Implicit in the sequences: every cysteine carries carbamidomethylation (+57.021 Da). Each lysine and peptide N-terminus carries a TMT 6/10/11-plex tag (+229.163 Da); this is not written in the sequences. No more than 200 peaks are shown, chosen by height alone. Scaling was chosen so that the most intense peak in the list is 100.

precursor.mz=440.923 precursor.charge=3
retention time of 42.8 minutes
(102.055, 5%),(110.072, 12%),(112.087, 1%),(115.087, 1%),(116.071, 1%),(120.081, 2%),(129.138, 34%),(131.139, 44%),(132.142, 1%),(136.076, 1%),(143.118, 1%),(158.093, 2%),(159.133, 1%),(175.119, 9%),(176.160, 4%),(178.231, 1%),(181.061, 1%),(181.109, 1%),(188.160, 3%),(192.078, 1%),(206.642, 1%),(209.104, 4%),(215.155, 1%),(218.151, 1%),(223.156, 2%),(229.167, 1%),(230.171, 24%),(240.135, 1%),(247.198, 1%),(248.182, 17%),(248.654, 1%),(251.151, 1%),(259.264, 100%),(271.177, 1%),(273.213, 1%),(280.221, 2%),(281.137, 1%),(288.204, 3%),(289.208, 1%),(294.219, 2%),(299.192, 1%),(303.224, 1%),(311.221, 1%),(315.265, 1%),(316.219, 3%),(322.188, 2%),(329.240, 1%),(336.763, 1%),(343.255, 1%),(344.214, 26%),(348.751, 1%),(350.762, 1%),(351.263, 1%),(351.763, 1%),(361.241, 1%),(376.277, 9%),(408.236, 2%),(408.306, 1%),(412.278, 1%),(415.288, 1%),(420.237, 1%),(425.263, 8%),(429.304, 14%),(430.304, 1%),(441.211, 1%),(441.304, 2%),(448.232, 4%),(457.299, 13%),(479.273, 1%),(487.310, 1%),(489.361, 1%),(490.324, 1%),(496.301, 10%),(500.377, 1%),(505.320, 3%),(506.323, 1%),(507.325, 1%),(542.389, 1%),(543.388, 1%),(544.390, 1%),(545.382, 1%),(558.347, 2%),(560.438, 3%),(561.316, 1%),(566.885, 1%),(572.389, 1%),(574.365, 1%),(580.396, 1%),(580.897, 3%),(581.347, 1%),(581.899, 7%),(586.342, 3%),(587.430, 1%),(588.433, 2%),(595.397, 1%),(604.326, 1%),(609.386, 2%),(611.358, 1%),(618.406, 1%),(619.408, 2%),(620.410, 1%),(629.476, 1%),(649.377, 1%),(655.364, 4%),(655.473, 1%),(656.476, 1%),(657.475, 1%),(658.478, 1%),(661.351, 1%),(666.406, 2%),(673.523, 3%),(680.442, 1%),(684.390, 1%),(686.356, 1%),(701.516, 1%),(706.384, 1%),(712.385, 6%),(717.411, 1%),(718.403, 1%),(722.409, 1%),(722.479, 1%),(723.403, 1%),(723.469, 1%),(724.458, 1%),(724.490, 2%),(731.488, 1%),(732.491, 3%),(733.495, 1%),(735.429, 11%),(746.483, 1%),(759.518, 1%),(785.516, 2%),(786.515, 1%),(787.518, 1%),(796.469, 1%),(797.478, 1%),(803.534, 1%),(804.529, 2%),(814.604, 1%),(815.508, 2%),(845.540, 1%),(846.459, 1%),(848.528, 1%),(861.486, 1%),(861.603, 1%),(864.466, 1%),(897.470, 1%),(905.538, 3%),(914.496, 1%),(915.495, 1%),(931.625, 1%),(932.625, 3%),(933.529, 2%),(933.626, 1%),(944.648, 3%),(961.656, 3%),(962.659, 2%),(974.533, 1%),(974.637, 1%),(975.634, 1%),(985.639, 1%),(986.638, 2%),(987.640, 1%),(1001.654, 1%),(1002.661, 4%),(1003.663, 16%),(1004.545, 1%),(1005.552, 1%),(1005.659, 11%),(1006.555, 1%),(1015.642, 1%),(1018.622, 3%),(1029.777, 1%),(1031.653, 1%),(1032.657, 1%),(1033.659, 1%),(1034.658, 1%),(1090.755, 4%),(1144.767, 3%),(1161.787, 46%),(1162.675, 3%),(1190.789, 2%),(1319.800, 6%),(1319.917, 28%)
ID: NIES[Dehydrated]GIAHIR
Conf.: probable
Mods: dehydration on S4 | Monoisotopic mass: 1319.7513 Da | Intensity explained: 38% | Bond coverage: 9 of 9 | Protein: Small ribosomal subunit protein uS11 (rpsK, P04969) | Protein positions: 17-26 | Measured neutral mass: 1319.747 Da
Marked peaks: 175.119 y1, 288.204 y2, 425.263 y3, 496.301 y4, 248.654 y4++, 609.386 y5, 666.406 y6, 735.429 y7, 864.466 y8, 344.214 b1, 457.299 b2, 586.342 b3, 655.364 b4, 712.385 b5, 158.093 y1-NH3, 271.177 y2-NH3, 408.236 y3-NH3, 479.273 y4-NH3, 649.377 y6-NH3, 717.411 y7-H2O, 718.403 y7-NH3, 846.459 y8-H2O, 316.219 a1, 429.304 a2, 558.347 a3, 684.390 a5, 240.135 S[Dehydrated]GI internal, 322.188 IAH internal, 102.055 imm(E), 110.072 imm(H), 112.087 imm(R-NH3), 230.171 tag ion, 129.138 tag reporter, 131.139 tag reporter, 132.142 tag reporter isotope, 289.208 y2 isotope, 430.304 a2 isotope

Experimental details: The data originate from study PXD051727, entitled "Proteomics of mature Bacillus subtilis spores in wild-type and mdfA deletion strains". The material is from Bacillus subtilis PY79. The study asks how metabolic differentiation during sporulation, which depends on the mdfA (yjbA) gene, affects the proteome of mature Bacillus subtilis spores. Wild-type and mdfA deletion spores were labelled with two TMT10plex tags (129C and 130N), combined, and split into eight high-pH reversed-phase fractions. Conditions of this sample: strain: PY79; material: mature spores; extract: high pH reversed-phase peptide fraction; fraction: 7. Enzyme used for proteolysis: trypsin. Recorded on Orbitrap Fusion.